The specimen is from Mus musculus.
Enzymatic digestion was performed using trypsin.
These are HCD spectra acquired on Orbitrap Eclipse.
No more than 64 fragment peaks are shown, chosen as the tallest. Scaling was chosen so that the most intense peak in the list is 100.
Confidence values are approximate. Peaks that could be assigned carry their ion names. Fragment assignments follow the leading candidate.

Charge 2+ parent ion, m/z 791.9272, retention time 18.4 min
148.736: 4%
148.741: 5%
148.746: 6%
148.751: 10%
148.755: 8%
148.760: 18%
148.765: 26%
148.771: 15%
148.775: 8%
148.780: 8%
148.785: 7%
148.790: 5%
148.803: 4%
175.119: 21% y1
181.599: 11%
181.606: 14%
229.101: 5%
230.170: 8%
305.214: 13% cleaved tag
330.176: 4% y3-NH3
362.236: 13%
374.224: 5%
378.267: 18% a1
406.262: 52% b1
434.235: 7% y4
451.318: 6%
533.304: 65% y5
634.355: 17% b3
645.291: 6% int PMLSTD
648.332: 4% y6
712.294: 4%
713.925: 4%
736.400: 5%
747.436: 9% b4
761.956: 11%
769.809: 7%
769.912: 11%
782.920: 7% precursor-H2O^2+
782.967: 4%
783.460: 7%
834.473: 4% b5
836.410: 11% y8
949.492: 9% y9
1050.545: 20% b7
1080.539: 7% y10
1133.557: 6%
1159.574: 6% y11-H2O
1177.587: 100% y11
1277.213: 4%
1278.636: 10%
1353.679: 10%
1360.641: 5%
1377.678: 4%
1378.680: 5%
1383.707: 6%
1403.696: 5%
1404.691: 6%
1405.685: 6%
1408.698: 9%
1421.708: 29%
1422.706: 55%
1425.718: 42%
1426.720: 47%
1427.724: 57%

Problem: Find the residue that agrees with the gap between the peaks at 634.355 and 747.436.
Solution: With a residue mass of 113.084, leucine or isoleucine (L/I) matches the gap of 113.081.

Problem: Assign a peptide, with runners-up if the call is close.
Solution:
1. (tmtpro)-TPMLSTDVSTAR (confident)

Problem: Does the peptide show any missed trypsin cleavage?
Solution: No site was missed.

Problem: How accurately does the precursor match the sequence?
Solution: The deviation from the calculated m/z of 791.9251 is +2.6 ppm.